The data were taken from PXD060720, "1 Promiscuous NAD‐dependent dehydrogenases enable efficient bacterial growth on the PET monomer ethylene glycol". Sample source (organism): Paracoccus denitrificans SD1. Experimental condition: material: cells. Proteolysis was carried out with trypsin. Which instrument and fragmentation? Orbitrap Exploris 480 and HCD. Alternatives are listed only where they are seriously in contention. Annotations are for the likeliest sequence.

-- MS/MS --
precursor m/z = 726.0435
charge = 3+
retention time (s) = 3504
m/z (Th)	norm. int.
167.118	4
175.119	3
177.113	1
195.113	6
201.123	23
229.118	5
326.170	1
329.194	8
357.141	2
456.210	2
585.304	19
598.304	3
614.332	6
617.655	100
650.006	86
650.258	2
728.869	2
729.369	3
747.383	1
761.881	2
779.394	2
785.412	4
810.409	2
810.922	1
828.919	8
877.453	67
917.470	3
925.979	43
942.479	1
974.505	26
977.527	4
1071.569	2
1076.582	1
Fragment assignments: 175.12 y1 +R | 329.19 y3 +GP | 747.38 y7 | 974.51 y9 +QV | 1071.57 y10 +P | 614.33 y11++ +R | 728.87 y13++ +ND | 785.41 y14++ +L | 828.92 y15++ +S | 877.45 y16++ +P | 925.98 y17++ +P | 617.66 y17+++ | 650.01 y18+++ +P | 229.12 b2 +DI | 326.17 b3 +P | 729.37 y7-H2O | 917.47 y17-NH3++ | 201.12 a2 | 167.12 int(PP-CO) | 195.11 int(PP)
Assignment: DIPPPSLNDRPQVFAAEGPR
Chance of being right: 0.99
Modified residues: none; Calculated monoisotopic mass: 2175.1073 Da; Backbone bonds with an ion: 12 of 19; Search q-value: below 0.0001; Protein: Glycolate oxidase iron-sulfur subunit (Pden_4397, A1BAB7); Residues: 162-181; Species: Paracoccus denitrificans; Residues whose order the peaks leave open: D1-I2, N8-D9, Q12-V13, F14-E17, G18-P19